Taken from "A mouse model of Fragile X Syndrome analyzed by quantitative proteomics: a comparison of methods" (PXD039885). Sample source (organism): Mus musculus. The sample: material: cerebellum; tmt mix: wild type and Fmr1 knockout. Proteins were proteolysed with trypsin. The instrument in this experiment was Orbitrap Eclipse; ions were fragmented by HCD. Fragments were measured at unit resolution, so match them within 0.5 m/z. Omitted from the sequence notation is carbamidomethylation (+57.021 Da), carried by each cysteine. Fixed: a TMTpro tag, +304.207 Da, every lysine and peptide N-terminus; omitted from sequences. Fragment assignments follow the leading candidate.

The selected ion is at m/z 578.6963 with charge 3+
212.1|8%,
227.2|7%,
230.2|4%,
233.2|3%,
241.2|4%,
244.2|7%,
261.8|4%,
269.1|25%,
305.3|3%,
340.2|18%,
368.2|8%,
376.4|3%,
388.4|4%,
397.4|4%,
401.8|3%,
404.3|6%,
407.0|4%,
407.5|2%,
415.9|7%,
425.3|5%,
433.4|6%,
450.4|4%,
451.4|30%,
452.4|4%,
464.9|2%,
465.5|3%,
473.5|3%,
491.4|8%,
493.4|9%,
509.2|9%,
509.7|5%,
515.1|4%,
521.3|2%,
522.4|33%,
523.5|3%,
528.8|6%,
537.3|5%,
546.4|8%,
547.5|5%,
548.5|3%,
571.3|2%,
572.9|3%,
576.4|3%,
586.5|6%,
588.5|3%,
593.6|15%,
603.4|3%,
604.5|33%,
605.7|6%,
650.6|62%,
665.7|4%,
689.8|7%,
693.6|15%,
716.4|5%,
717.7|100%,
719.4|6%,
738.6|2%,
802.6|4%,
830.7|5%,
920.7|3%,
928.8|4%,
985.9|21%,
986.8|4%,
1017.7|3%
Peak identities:
y1	451.4
y2	522.4
y3	593.6
y4	650.6
y8	920.7
y9	1017.7
y9²⁺	509.2
b2	491.4
b3	604.5
b4	717.7
b7	928.8
b8	985.9
b8²⁺	493.4
b3-H2O	586.5
a1	376.4
y1 13C	452.4
y2 13C	523.5
b8 13C	986.8
Potential peptides: {"VSLLPGGGVGAAK": "99%"}
Backbone bonds with an ion: 10 of 12
Protein: Rho guanine nucleotide exchange factor 11 (Arhgef11, Q68FM7)
Residues: 1352-1364
Observed mass: 1733.067 Da